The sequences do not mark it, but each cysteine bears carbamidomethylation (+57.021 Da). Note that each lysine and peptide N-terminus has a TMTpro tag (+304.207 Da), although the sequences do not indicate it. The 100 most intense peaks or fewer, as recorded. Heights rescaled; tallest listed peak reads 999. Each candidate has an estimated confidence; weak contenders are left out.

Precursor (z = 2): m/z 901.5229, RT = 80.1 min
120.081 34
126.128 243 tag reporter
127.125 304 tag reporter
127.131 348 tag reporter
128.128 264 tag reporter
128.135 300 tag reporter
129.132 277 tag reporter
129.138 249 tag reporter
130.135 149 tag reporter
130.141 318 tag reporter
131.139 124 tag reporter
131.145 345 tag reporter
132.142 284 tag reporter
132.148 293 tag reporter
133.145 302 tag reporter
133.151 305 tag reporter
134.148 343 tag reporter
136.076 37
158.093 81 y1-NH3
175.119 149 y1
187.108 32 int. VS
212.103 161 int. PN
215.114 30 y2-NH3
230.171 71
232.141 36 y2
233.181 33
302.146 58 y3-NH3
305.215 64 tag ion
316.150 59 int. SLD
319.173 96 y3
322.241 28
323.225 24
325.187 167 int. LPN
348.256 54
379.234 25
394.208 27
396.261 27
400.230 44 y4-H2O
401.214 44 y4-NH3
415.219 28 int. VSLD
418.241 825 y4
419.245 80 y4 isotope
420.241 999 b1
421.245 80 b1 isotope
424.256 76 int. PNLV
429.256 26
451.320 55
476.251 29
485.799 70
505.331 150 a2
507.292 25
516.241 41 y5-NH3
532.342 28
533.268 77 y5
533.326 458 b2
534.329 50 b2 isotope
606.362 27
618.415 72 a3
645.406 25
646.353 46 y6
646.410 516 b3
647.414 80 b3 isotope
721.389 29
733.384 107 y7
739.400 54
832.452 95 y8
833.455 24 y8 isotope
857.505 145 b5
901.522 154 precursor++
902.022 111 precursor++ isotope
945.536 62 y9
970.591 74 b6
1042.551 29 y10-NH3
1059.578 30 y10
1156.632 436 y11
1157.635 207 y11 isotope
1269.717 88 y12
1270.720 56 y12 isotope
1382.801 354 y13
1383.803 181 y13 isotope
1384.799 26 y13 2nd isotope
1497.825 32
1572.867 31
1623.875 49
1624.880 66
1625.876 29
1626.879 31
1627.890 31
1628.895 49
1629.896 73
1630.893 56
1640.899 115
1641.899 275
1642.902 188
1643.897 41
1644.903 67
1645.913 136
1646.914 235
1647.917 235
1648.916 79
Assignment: DILPNLVSLDVSGR (confidence 0.99)
Mods: only the fixed ones | Calculated mass: 1801.0270 Da | Mass error: +2.4 ppm | Explained intensity: 81% | Neutral mass: 1801.031 Da | Order not fixed by the main ion series: none

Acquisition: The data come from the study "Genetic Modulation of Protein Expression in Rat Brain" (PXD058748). The material is from Rattus norvegicus. Experimental condition: material: whole brain. The digestion used trypsin. Note that the data were acquired on Orbitrap Fusion with HCD fragmentation.